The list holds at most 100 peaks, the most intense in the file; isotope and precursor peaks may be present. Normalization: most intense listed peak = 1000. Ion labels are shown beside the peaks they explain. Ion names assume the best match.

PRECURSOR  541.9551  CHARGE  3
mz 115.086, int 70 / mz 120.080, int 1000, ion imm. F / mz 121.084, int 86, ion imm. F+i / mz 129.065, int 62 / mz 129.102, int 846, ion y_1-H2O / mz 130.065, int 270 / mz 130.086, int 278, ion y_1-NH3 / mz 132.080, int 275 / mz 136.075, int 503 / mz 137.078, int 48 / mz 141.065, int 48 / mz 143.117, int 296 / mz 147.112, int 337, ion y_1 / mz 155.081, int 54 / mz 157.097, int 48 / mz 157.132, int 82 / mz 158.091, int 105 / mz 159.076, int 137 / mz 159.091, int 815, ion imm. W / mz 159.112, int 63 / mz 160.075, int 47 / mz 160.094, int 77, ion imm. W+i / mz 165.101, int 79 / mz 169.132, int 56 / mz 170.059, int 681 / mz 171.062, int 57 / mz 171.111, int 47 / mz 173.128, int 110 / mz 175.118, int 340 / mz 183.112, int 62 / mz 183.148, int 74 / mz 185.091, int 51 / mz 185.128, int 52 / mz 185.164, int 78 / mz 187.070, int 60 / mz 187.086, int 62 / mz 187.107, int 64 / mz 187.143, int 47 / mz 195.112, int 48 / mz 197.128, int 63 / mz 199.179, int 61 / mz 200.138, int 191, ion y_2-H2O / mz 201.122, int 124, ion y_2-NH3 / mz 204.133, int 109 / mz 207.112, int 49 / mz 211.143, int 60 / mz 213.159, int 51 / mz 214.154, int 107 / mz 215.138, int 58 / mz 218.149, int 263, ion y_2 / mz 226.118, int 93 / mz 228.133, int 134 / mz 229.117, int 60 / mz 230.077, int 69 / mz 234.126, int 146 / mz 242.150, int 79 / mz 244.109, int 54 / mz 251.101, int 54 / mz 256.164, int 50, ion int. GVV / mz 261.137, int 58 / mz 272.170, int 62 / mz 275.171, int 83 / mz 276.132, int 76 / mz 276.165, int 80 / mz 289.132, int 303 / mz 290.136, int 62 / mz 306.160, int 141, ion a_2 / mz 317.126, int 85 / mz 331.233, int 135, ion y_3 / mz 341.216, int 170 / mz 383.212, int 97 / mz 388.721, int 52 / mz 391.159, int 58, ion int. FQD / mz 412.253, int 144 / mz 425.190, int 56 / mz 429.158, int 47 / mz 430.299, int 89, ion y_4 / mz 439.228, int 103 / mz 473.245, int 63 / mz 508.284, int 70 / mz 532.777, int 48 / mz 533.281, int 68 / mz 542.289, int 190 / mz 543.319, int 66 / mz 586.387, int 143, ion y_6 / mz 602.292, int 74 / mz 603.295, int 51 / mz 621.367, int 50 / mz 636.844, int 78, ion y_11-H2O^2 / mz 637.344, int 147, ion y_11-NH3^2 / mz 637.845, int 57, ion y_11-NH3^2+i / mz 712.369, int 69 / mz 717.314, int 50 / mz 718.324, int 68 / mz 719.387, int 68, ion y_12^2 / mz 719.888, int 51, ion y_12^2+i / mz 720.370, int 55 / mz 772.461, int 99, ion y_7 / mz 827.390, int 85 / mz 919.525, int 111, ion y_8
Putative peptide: WFQDKFE[+57.0215]GVVLAK 75%
Observed mass: 1622.843 Da

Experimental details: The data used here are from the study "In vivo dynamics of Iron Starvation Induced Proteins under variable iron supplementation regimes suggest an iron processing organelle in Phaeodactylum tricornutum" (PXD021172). Sampled organism(s): Phaeodactylum tricornutum. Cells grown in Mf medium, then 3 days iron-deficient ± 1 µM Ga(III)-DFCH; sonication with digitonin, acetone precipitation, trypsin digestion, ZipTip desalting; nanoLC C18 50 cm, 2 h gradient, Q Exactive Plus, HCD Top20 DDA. Sample conditions: material: cells. The protein sample was treated with trypsin for digestion. MS instrument: Q Exactive Plus.